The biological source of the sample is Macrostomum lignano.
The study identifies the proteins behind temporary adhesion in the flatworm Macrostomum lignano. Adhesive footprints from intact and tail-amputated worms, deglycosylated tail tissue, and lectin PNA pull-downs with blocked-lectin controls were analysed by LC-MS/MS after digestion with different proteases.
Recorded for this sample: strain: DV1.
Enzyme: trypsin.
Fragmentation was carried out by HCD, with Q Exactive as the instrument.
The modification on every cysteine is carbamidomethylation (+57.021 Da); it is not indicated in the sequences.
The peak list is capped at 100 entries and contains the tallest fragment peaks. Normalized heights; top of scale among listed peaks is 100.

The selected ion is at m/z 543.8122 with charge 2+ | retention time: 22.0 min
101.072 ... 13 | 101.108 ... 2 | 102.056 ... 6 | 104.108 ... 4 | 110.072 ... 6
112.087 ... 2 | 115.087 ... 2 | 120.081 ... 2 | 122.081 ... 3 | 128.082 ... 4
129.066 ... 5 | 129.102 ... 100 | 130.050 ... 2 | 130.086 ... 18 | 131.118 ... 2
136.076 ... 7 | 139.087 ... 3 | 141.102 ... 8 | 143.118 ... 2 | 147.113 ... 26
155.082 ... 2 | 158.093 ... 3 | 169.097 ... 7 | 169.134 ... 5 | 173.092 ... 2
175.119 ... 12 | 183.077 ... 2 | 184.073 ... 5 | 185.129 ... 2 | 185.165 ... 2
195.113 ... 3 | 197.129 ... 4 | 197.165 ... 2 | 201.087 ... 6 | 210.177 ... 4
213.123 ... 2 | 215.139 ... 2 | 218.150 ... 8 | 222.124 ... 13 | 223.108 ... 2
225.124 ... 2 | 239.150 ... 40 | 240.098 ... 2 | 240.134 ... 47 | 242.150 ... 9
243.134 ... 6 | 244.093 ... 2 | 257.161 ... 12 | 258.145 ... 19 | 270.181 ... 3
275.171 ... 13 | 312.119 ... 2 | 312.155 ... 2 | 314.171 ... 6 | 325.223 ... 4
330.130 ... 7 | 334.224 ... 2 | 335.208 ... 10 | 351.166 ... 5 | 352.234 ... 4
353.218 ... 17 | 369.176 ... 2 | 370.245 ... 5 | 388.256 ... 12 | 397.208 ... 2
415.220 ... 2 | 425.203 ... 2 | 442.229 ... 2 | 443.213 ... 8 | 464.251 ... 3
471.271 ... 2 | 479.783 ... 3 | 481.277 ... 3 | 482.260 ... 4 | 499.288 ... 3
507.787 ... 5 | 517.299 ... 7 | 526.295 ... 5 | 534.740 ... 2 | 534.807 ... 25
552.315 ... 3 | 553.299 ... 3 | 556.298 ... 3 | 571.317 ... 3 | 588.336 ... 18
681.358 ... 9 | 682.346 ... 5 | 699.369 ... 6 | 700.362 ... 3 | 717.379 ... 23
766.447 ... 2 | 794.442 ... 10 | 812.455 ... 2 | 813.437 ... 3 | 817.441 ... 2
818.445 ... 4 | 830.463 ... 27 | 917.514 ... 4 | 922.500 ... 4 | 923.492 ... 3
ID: QKIEAELQK
Conf.: firm
PTMs: none
Chemical formula: C47H83N13O16
Theoretical neutral mass: 1085.6081 Da
Error: +1.6 ppm
Intensity explained: 74%
Bond coverage: 8 of 8
Peak annotations:
* 101.072 = a1
* 101.108 = Imm-K
* 102.056 = Imm-E
* 129.102 = y1-H2O
* 130.086 = y1-NH3
* 147.113 = y1
* 173.092 = int. EA-CO
* 183.077 = int. EA-H2O
* 201.087 = int. EA
* 215.139 = int. IE-CO
* 225.124 = int. IE-H2O
* 239.150 = b2-H2O
* 240.134 = b2-NH3
* 242.150 = int. LQ
* 243.134 = int. IE
* 257.161 = b2
* 258.145 = y2-NH3
* 275.171 = y2
* 312.119 = int. EAE-H2O
* 314.171 = int. IEA
* 330.130 = int. EAE
* 352.234 = b3-H2O
* 353.218 = b3-NH3
* 370.245 = b3
* 388.256 = y3
* 442.229 = int. AELQ
* 443.213 = int. IEAE
* 471.271 = y8-NH3²⁺
* 479.783 = y8²⁺
* 481.277 = b4-H2O
* 482.260 = b4-NH3
* 499.288 = b4
* 517.299 = y4
* 534.807 = parent-H2O²⁺
* 552.315 = b5-H2O
* 553.299 = b5-NH3
* 588.336 = y5
* 681.358 = b6-H2O
* 682.346 = b6-NH3
* 699.369 = b6
* 717.379 = y6
* 794.442 = b7-H2O
* 812.455 = b7
* 813.437 = y7-NH3
* 830.463 = y7
* 922.500 = b8-H2O
* 923.492 = b8-NH3